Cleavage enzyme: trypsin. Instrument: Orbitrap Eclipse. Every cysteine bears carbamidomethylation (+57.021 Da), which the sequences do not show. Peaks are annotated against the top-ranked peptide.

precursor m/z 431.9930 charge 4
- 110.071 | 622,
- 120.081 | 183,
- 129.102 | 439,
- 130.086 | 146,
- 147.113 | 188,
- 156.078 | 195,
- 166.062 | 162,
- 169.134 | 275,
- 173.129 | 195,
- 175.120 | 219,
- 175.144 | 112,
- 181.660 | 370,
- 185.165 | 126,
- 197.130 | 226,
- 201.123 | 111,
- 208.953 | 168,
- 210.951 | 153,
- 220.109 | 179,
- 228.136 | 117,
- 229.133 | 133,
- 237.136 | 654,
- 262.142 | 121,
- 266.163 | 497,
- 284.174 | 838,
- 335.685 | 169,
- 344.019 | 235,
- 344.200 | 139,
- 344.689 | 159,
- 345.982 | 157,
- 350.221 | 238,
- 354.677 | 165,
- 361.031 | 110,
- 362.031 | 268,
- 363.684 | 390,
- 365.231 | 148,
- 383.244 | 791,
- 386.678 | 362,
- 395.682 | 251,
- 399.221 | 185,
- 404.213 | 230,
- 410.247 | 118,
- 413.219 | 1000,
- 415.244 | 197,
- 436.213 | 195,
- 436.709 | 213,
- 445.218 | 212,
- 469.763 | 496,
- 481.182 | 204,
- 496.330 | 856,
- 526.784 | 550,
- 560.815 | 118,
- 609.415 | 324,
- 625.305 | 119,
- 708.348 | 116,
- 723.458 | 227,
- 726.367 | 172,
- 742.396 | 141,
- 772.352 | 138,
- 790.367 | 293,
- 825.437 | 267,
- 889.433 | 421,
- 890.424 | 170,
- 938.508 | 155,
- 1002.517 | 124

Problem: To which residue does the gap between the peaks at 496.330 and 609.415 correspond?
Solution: Difference 113.085, in line with leucine or isoleucine (L/I) (residue mass 113.084).

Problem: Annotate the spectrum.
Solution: y1 +K 147.113, y2 +H 284.174, y3 +V 383.244, y4 +L 496.330, y5 +L 609.415, y6 +N 723.458, b7 790.367, b7++ 395.682, b8 +V 889.433, b8++ 445.218, b9 +L 1002.517, y1-H2O 129.102, y1-NH3 130.086, y2-H2O 266.163, y3-H2O 365.231, b7-H2O 772.352, b7-H2O++ 386.678, b8-H2O++ 436.213, b8-NH3++ 436.709, b9-CH4SO 938.508, int(LVH) 350.221, immonium H 110.071

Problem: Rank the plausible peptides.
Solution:
* M[+15.9949]GNDRVTVLNLLVHK - 99%

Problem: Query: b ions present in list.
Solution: b7, b8 and b9.

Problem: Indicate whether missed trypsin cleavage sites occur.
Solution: Yes, 1: after R5.

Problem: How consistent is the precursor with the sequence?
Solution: The theoretical m/z is 431.9924, which gives an error of +1.5 ppm.

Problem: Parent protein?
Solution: Large ribosomal subunit protein uL3 (rplC, P9WH87), residues 170 to 184.